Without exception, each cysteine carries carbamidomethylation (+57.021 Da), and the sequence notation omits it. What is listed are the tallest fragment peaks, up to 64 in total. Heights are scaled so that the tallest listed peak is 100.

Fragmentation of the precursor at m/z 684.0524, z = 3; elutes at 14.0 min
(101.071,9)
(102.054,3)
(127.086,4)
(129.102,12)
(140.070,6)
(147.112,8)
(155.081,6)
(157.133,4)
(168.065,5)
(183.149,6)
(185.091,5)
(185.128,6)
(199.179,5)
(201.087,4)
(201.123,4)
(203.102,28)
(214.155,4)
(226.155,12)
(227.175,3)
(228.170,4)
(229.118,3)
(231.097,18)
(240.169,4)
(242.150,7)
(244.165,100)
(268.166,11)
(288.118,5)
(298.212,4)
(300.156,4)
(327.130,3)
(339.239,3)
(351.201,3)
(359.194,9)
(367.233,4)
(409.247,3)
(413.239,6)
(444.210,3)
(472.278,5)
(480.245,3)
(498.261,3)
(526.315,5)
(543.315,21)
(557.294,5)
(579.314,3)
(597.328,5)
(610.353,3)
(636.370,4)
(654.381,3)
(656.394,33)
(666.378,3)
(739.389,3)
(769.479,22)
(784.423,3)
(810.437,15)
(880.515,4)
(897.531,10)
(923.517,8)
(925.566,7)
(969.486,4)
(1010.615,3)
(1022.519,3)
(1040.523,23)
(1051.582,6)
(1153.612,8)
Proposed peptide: TEGPIVKDEALQILALDPK (confident)
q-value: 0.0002; Observed mass: 2049.135 Da
Matched peaks: 147.112 is y1, 244.165 is y2, 359.194 is y3, 472.278 is y4, 543.315 is y5, 656.394 is y6, 769.479 is y7, 897.531 is y8, 1010.615 is y9, 231.097 is b2, 288.118 is b3, 498.261 is b5, 597.328 is b6, 969.486 is b9, 1040.523 is b10, 1153.612 is b11, 129.102 is y1-H2O, 226.155 is y2-H2O, 880.515 is y8-NH3, 480.245 is b5-H2O, 579.314 is b6-H2O, 1022.519 is b10-H2O, 203.102 is a2, 127.086 is internal GP-CO, 155.081 is internal GP, 157.133 is internal AL-CO, 185.128 is internal AL, 199.179 is internal IL-CO, 201.087 is internal EA, 201.123 is internal LD-CO, 214.155 is internal LQ-CO, 227.175 is internal IL, 228.170 is internal VK, 229.118 is internal LD, 242.150 is internal LQ, 268.166 is internal GPI, 298.212 is internal ILA, 300.156 is internal ALD, 367.233 is internal GPIV, 413.239 is internal LALD, 444.210 is internal KDEA, 101.071 is immonium Q, 102.054 is immonium E

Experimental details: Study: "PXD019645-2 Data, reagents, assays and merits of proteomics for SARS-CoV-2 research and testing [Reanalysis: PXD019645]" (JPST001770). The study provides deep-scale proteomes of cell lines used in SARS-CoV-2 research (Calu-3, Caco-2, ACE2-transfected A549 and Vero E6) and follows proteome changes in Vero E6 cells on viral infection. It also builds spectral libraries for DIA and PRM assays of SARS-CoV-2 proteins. enzyme=trypsin. Tandem mass spectra were obtained on Orbitrap Fusion Lumos.